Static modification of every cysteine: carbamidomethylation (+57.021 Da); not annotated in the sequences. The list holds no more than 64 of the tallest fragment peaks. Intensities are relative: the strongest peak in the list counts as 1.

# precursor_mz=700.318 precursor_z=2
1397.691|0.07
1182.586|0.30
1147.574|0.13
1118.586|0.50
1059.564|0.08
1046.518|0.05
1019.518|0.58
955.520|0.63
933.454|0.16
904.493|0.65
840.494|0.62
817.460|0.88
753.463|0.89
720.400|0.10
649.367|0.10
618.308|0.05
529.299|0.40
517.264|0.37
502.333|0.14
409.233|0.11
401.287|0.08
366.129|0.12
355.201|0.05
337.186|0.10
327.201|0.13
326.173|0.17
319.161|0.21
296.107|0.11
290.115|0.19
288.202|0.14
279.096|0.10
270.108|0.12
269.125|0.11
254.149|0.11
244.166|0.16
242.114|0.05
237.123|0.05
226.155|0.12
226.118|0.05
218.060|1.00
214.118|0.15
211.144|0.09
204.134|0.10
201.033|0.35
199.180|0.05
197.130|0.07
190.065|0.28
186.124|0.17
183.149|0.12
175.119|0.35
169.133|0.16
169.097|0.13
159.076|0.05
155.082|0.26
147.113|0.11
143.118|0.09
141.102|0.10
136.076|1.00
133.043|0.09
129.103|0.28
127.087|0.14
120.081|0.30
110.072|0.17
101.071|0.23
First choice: GCYDSPAM(ox)TLLR
Conf.: 99%
Alternatives: none close
Modified residues: oxidation on M8; Matched intensity: 58%; Bonds covered: 10 of 11; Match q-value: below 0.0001; Source protein: Argininosuccinate synthase (BJF96_g8571, A0A2J8D106); Species: Verticillium dahliae; Precursor neutral mass: 1398.621 Da; Order not shown by the fragments: G1-C2
Fragment annotation: 133.043 immonium C(cam), 136.076 immonium Y, 175.119 y1, 190.065 a2, 218.060 b2, 288.202 y2, 366.129 internal YDS, 401.287 y3, 409.233 y7++, 502.333 y4, 649.367 y5, 720.400 y6, 753.463 y7-CH4SO, 817.460 y7, 840.494 y8-CH4SO, 904.493 y8, 955.520 y9-CH4SO, 1019.518 y9, 1118.586 y10-CH4SO, 1182.586 y10

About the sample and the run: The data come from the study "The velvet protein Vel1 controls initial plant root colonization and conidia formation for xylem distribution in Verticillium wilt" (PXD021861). In terms of species, the sample is from Verticillium dahliae JR2. Experimental condition: strain: JR2; material: mycelium; medium: potato dextrose medium; time: 72 h growth; extract: GFP-Trap affinity pull-down. Protease: trypsin. Tandem mass spectra were obtained on Q Exactive HF. Where isotope peaks gave a fragment's charge, it was converted to its singly charged m/z.